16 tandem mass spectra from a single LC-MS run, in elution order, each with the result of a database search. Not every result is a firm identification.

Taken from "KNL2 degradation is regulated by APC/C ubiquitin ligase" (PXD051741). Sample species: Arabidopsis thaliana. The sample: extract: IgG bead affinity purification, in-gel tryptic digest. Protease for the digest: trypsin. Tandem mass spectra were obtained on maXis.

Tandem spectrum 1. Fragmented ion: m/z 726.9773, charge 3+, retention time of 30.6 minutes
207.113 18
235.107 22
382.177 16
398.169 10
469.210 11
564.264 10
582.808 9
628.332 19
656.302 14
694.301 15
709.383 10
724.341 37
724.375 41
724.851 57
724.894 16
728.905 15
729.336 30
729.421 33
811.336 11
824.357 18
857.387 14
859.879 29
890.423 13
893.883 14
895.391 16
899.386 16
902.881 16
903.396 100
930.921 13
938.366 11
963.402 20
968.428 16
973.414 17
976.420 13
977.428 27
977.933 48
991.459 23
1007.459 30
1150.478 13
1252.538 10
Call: AYFSATSAHTC(triox)TGDGNAMVAR (confidence 35%); or something unlisted (confidence 65%)
Neutral mass: 2177.910 Da
Fragment ions:
ion	m/z
a2	207.113
b2	235.107
b3	382.177
b4	469.210
y16-H2O 2+	811.336
y9	890.423
y18 2+	899.386
y10	991.459

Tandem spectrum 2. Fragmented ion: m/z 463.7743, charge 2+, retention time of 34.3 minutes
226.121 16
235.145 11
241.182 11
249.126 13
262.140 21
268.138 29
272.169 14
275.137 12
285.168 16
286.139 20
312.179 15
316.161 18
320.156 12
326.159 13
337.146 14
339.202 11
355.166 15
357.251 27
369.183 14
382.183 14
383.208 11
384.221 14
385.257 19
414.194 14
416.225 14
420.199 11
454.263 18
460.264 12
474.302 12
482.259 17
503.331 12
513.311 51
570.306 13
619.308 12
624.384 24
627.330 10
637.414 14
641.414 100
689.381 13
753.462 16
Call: not identified
Neutral mass: 925.534 Da

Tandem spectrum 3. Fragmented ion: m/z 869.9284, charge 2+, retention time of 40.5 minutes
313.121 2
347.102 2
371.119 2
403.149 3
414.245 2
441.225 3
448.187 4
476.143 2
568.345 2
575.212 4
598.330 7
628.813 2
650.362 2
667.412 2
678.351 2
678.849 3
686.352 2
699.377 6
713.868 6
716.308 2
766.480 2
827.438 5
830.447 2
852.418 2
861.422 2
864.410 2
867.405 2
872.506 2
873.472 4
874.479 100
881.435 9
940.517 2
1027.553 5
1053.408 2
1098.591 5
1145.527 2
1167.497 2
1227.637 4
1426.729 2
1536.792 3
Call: KVSGPVVVADGM(ox)AGAAMY (confidence 90%)
PTMs: oxidation on M12 | Protein match: V-type proton ATPase catalytic subunit A (VHA-A, O23654) | Neutral mass: 1737.842 Da | Specificity: one end was not made by the enzyme | Residues the ladder does not order: K1-V6, A9-A13, G14-A15, M17-Y18
Fragment ions:
ion	m/z
y2	313.121
b6	568.345
b7	667.412
b15 2+	678.351
b15 2+ 13C	678.849
b16 2+	713.868
b8	766.480
b13	1227.637
b16	1426.729

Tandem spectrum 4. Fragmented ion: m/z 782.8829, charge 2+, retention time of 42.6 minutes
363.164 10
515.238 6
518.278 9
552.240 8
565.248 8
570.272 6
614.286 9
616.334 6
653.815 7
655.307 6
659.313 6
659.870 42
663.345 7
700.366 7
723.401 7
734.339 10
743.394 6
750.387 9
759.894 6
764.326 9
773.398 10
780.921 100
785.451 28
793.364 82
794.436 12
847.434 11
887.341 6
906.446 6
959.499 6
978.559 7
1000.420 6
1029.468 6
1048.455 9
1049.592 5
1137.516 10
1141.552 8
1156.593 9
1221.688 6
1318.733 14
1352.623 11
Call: VLGGTC(cam)AIPGAFGC(cam)GK (confidence 85%); or something unlisted (confidence 15%)
PTMs: carbamidomethylation on C6 and carbamidomethylation on C14 | Neutral mass: 1563.751 Da | Specificity: one end was not made by the enzyme | Residues the ladder does not order: V1-T5, C6-A7, P9-K16
Fragment ions:
ion	m/z
b6-H2O	570.272
b7	659.313
y8	793.364
y9	906.446
y11	1137.516

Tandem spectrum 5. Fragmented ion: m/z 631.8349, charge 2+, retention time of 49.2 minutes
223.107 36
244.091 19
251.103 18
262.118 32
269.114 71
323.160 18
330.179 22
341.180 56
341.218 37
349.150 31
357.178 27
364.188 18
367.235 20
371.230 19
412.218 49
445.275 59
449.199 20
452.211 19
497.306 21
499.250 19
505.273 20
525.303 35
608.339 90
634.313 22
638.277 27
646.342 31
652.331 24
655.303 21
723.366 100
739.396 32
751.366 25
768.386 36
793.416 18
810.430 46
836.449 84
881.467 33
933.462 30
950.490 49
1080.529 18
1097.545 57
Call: IINEPTAAALSY (confidence 99%)
PTMs: none | Neutral mass: 1261.655 Da | Specificity: one end was not made by the enzyme | Residues the ladder does not order: I1-N3, P5-A7, S11-Y12
Fragment ions:
ion	m/z
y2-H2O	251.103
y2	269.114
b3	341.218
y3-H2O	364.188
b7	739.396
y8	793.416
b8	810.430
b9	881.467

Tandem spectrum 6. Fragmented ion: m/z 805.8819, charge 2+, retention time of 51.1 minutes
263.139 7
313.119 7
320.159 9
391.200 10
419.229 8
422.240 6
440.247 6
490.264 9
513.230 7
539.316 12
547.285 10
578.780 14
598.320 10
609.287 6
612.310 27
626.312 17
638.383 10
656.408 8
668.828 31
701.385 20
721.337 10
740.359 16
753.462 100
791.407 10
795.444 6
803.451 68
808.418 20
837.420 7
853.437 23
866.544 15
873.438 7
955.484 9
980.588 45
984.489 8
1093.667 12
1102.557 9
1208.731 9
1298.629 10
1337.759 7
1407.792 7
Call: VSGPVVVADGM(ox)AGAAMY (confidence 90%)
PTMs: oxidation on M11 | Protein match: V-type proton ATPase catalytic subunit A (VHA-A, O23654) | Neutral mass: 1609.749 Da | Specificity: one end was not made by the enzyme | Residues the ladder does not order: V1-V5, A8-A15, M16-Y17
Fragment ions:
ion	m/z
y2	313.119
b5-H2O	422.240
b5	440.247
b6	539.316
b7	638.383
b15	1298.629

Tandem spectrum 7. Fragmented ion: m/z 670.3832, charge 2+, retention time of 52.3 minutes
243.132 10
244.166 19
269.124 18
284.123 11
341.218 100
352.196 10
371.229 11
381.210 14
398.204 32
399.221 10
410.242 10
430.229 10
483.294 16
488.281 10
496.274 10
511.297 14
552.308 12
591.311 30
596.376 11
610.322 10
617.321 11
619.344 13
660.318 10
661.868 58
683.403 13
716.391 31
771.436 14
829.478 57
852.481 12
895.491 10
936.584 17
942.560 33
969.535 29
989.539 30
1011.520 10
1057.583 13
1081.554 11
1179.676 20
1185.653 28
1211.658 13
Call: (+26)-KGADILVEALER (confidence 45%); or something unlisted (confidence 55%)
Neutral mass: 1338.752 Da
Fragment ions:
ion	m/z
b4	398.204
y4	488.281
y5	617.321
parent-NH3 2+	661.868
y6	716.391
y7	829.478
b8	852.481
y8	942.560
y9	1057.583
y11	1185.653

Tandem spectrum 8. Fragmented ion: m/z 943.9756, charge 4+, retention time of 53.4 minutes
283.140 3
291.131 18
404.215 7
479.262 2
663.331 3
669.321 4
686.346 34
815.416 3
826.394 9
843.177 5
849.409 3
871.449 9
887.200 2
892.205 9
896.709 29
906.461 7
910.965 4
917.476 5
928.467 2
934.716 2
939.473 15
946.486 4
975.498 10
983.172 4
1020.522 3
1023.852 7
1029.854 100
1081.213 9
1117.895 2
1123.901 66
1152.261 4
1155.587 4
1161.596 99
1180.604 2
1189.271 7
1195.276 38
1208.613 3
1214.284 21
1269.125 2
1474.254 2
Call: no confident match
Neutral mass: 3771.873 Da

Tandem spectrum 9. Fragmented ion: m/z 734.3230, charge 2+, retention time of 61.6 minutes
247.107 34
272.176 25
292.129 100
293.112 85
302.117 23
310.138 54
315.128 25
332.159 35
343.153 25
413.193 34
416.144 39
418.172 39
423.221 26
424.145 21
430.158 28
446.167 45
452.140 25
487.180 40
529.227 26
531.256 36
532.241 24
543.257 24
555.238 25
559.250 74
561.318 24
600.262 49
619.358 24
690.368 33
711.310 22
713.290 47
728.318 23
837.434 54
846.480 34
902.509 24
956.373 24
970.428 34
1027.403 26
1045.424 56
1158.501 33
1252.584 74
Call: GSDWLGDQDAIQY (confidence 90%)
PTMs: none | Neutral mass: 1466.631 Da | Specificity: one end was not made by the enzyme | Residues the ladder does not order: G1-W4, G6-A10, Q12-Y13
Fragment ions:
ion	m/z
y2-H2O	292.129
y2-NH3	293.112
y2	310.138
internal-QDA	315.128
a4	418.172
y3	423.221
internal-DQDA	430.158
b4	446.167
a5	531.256
b5	559.250
b7-H2O	713.290
b9-H2O	956.373
b10-H2O	1027.403
b10	1045.424
b11	1158.501

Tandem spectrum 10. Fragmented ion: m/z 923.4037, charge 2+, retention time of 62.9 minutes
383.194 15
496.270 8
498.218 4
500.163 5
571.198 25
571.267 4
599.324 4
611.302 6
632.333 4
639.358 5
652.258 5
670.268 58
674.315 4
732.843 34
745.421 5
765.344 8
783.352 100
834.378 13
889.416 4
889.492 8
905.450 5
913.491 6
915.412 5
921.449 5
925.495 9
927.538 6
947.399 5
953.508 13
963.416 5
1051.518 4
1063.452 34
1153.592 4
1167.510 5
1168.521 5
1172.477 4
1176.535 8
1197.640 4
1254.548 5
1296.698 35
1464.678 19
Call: GDDPDAVIPGLM(ox)AAGEAAC(cam) (confidence 60%); or something unlisted (confidence 40%)
Neutral mass: 1844.793 Da
Fragment ions:
ion	m/z
internal-PDAV	383.194
b5	500.163
b6	571.198
b7-H2O	652.258
b7	670.268
b8-H2O	765.344
b8	783.352
y11	1063.452
y12	1176.535

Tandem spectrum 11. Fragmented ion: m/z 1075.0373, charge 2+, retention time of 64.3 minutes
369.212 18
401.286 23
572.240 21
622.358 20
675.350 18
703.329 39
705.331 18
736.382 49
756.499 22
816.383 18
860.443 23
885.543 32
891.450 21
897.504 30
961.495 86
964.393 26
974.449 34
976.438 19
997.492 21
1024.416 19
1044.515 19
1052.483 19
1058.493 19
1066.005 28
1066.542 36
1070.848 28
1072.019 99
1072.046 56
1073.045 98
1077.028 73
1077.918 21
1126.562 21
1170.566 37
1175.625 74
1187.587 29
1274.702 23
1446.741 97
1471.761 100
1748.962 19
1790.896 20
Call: M(ox)LVDDIGDVTITN(deam)DGATILR (confidence 80%); or something unlisted (confidence 20%)
Neutral mass: 2148.060 Da
Fragment ions:
ion	m/z
y3	401.286
b5-H2O	572.240
b6	703.329
y8	860.443
y9	961.495
b9	974.449
b11-H2O	1170.566
y11	1175.625
y12	1274.702
y14	1446.741

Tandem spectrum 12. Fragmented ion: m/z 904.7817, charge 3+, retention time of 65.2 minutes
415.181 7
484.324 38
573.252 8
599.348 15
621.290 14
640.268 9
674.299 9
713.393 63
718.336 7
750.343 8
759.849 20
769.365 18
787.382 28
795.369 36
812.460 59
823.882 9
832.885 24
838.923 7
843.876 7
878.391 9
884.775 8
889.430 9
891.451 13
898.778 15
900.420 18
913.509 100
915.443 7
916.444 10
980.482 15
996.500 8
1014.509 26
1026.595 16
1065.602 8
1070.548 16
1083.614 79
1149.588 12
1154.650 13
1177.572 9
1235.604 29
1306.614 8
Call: LEGDSATIQVYEETAGLTVNDPVLR plus a sodium ion in place of a proton (+21.982 Da), site not determined (confidence 90%)
Protein match: V-type proton ATPase catalytic subunit A (VHA-A, O23654) | Neutral mass: 2711.323 Da
Fragment ions:
ion	m/z
b4	415.181
y4	484.324
b6	573.252
y5	599.348
b7	674.299
y6	713.393
b8-H2O	769.365
b8	787.382
y7	812.460
parent-H2O 3+	898.778
y8	913.509
b9	915.443
b10-H2O	996.500
b10	1014.509
y9	1026.595
y10-H2O	1065.602
y19 2+	1070.548
y10	1083.614
y21 2+	1149.588
y11	1154.650
b11	1177.572
y23 2+	1235.604
b12	1306.614

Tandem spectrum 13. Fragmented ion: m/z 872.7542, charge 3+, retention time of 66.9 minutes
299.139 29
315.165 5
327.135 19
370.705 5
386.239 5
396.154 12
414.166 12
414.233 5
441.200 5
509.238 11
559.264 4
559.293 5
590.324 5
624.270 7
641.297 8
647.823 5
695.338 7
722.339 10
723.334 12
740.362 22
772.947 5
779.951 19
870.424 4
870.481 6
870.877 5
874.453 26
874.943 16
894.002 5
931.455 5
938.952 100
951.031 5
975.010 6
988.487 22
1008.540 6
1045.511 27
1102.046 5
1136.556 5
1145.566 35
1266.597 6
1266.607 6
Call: YYSLNVPLDDGIDDESYHLLFK (confidence 90%)
PTMs: none | Neutral mass: 2615.241 Da | Residues the ladder does not order: P7-I12, D13-K22
Fragment ions:
ion	m/z
a2	299.139
internal-SLN	315.165
b2	327.135
b3-H2O	396.154
b3	414.166
internal-SLNV	414.233
internal-PLDD	441.200
b4-H2O	509.238
b5-NH3	624.270
b5	641.297
b6-NH3	723.334
b6	740.362
y16 2+	938.952
y17 2+	988.487
y18 2+	1045.511
y19 2+	1102.046
y20-H2O 2+	1136.556
y20 2+	1145.566
y10	1266.597

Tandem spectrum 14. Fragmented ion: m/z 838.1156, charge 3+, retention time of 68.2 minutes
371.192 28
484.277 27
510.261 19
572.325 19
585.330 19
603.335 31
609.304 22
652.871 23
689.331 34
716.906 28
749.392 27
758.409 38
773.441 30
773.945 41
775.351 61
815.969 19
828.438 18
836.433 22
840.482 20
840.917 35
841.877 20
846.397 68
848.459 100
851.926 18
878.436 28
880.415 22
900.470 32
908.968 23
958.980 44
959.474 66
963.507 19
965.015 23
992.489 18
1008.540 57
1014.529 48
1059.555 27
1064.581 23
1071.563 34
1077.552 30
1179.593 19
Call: IAADLLVNPAQVNIGNVDELVANK plus a sodium ion in place of a proton (+21.982 Da), site not determined (confidence 25%); or something unlisted (confidence 75%)
Neutral mass: 2511.325 Da
Fragment ions:
ion	m/z
b4	371.192
b5	484.277
y16 2+	851.926
y17 2+	908.968
y20 2+	1071.563

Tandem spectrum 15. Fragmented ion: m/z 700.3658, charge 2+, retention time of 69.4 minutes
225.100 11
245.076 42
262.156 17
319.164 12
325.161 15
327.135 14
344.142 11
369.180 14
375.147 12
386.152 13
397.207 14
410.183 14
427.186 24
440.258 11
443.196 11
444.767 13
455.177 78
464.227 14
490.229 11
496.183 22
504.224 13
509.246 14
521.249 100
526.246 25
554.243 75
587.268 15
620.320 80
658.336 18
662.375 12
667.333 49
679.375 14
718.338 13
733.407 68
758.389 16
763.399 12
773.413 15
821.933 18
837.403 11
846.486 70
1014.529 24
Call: EVDE(-h2o)VLLVGGMTR (confidence 65%); or E(-h2o)VDEVLLVGGMTR (confidence 10%); or EVD(-h2o)EVLLVGGMTR (confidence 10%); or something unlisted (confidence 15%)
The peaks do not settle the modification site.
Neutral mass: 1398.717 Da
Fragment ions (best match):
ion	m/z
b3	344.142
b4	455.177
y4	464.227
y5-NH3	504.224
y5	521.249
b5	554.243
y6	620.320
b6	667.333
y7	733.407
y8	846.486

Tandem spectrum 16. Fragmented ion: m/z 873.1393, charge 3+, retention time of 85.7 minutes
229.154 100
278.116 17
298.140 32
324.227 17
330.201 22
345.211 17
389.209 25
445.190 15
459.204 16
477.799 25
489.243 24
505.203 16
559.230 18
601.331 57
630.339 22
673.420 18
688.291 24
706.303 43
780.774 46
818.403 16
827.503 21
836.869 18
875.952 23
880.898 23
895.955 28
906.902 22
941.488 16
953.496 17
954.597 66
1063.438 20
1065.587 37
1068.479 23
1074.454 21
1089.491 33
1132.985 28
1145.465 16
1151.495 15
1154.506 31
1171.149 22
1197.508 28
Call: GGYPLLIIAEDIEQEPLATLVVNK with a sodium ion in place of a proton (+21.982 Da) (unlocalised) (confidence 20%); or GGYPLLILAEDIEQEPLATLVVNK, carrying a sodium ion in place of a proton (+21.982 Da) at an undetermined site (confidence 20%); or something unlisted (confidence 60%)
Mass alone cannot separate the I and L versions.
Neutral mass: 2616.396 Da
Fragment ions (best match):
ion	m/z
b3	278.116
internal-PLL	324.227
y9 2+	477.799
b6	601.331
y6	673.420
y21 3+	780.774
b8	827.503
y16 2+	895.955
y9	954.597
y19 2+	1065.587